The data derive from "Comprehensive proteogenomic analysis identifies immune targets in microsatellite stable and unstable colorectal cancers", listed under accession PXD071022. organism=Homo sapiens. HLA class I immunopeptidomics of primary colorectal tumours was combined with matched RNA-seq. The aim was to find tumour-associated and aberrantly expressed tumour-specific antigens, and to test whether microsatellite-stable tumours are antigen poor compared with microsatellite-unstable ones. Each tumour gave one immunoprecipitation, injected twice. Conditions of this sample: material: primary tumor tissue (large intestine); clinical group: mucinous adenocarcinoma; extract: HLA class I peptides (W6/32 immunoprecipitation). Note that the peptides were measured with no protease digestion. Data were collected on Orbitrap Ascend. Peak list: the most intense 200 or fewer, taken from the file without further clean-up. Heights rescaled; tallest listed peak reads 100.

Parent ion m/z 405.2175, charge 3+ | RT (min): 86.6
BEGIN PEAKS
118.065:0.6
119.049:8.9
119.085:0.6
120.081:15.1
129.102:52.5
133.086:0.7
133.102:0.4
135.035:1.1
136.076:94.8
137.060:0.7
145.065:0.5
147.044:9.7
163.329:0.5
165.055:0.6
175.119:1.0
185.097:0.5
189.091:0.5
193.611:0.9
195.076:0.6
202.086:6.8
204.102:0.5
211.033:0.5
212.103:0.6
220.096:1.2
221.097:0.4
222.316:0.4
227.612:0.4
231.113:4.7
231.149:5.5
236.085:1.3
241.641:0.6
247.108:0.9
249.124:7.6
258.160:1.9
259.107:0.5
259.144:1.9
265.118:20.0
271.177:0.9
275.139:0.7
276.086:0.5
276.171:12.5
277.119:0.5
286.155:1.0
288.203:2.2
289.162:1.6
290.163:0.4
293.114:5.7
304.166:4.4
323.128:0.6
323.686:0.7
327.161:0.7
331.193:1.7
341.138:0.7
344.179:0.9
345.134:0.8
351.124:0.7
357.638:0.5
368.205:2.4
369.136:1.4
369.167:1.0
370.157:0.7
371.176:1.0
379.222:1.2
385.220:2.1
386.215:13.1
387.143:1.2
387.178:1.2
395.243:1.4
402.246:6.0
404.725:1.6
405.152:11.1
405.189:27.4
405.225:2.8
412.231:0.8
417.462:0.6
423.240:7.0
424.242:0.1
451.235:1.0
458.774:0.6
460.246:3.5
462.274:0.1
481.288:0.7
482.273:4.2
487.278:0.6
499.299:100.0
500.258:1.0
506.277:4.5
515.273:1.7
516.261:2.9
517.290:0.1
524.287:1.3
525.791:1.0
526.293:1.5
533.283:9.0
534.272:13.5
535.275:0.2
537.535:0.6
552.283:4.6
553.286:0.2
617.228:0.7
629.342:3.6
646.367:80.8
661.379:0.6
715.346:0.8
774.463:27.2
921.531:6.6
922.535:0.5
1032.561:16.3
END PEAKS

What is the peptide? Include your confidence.
YEFKFPNRL
How sure: 0.99

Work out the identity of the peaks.
F immonium at 120.08; Y immonium at 136.08; internal PN at 212.10; y(4)-17(2+) at 241.64; internal EF-28 at 249.12; internal EF-18 at 259.11; a(2) at 265.12; y(2)-17 at 271.18; internal FK at 276.17; internal EF at 277.12; y(2) at 288.20; b(2) at 293.11; y(5)(2+) at 323.69; internal PNR at 368.21; y(6)-17(2+) at 379.22; y(3)-17 at 385.22; y(3) at 402.25; internal FKF at 423.24; internal FKF M+1 at 424.24; y(4)-18 at 481.29; y(4)-17 at 482.27; y(4) at 499.30; internal FPNR at 515.27; y(8)(2+) at 525.79; internal EFKF at 552.28; internal EFKF M+1 at 553.29; y(5)-17 at 629.34; y(5) at 646.37; b(5) at 715.35; y(6) at 774.46; y(7) at 921.53; y(7) M+1 at 922.54; y(8)-18 at 1032.56

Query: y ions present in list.
y2, y3, y4, y5, y6, y7 and y8.

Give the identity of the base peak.
Identity of m/z 499.299: y(4) - the last 4 residues (PNRL), charge 1+.

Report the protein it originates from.
Galectin-1 (LGALS1, P09382), residues 105 to 113.

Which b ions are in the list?
b2 and b5.